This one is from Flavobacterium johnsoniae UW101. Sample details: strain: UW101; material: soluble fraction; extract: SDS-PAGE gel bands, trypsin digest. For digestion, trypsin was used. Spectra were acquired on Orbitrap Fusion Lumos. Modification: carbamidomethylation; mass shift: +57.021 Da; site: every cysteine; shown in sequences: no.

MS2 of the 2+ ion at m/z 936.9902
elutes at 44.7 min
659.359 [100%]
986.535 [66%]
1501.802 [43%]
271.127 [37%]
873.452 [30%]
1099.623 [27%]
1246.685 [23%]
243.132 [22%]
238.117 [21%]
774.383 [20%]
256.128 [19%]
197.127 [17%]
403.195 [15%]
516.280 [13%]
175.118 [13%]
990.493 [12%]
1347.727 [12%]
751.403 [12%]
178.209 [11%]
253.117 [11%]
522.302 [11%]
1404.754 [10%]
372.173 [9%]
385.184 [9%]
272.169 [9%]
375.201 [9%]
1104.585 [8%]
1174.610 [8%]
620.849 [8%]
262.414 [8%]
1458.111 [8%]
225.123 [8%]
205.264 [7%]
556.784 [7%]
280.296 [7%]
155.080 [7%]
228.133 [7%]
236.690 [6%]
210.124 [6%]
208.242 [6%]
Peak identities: y_1+ +R = 175.118, y_4+ +SIF = 522.302, y_5+ +H = 659.359, y_6+ +D = 774.383, y_7+ +V = 873.452, y_8+ +L = 986.535, y_9+ +I = 1099.623, y_10+ +F = 1246.685, y_11+ +T = 1347.727, y_12+ +G = 1404.754, y_13+ +P = 1501.802, y_13++ = 751.403, b_2+ +[+42.0106]-VE = 271.127, b_3+ +T = 372.173, b_2-H2O+ = 253.117, a_2+ = 243.132, PG internal = 155.080, TPG-H2O internal = 238.117, TPG internal = 256.128, PGTF internal = 403.195, PGTFI internal = 516.280
Best hit: [+42.0106]-VETPGTFILVDHSIFR [0.85] or other [0.15]
PTMs: acetylation on the N-terminus; Molecular formula: C87H133N21O25; Intensity explained: 76%; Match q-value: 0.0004; Protein match: Copper-containing nitrite reductase (Fjoh_2418, A5FH74); Precursor neutral mass: 1871.966 Da